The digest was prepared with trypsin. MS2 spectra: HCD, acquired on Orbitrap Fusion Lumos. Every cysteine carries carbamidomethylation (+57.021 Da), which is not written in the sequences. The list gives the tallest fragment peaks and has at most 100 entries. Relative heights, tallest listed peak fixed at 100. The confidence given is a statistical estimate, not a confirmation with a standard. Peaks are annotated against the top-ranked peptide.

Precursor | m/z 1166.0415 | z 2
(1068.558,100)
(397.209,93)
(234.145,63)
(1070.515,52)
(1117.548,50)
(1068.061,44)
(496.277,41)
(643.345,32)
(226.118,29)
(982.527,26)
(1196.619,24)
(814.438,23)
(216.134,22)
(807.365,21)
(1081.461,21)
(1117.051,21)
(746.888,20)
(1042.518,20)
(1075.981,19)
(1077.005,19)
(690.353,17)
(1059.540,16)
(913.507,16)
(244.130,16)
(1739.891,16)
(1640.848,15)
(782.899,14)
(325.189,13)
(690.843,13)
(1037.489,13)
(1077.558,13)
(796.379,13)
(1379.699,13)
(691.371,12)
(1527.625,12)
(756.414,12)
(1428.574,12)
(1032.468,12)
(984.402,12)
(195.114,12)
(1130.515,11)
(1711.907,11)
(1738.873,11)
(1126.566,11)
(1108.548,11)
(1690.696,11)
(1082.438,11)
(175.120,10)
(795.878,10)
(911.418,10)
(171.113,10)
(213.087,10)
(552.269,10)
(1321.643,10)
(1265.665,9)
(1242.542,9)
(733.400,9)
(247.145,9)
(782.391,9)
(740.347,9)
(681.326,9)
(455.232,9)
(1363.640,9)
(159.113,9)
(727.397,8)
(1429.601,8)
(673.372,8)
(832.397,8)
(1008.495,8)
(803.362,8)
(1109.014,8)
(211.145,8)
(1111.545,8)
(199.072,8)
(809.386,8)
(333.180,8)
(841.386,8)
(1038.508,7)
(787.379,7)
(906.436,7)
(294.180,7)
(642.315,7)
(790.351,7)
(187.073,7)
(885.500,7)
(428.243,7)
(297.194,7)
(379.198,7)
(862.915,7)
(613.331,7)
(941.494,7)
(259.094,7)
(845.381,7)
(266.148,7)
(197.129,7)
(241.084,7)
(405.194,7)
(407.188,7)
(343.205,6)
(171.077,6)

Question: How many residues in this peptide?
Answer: Residue count: 20.

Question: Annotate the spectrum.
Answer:
y2 +SK: 234.145
y3 +Y: 397.209
y4 +V: 496.277
y5 +F: 643.345
y8 +S(ph)NL: 1037.489
b3 +VGS: 244.130
b8: 814.438
b9 +V: 913.507
y3-H2O: 379.198
b3-H2O: 226.118
b4-H2O: 325.189
b10-H3PO4: 982.527
b12-H3PO4: 1196.619
b13-H3PO4: 1363.640
b15-H3PO4(2+): 795.878
a3: 216.134
precursor-H3PO4(2+): 1117.051
b15-H3PO4(2+) M+1: 796.379
precursor-H3PO4(2+) M+1: 1117.548

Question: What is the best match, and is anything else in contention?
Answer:
- VGSVLDSRVS(ph)VDS(ph)NLFVYSK, probability 0.98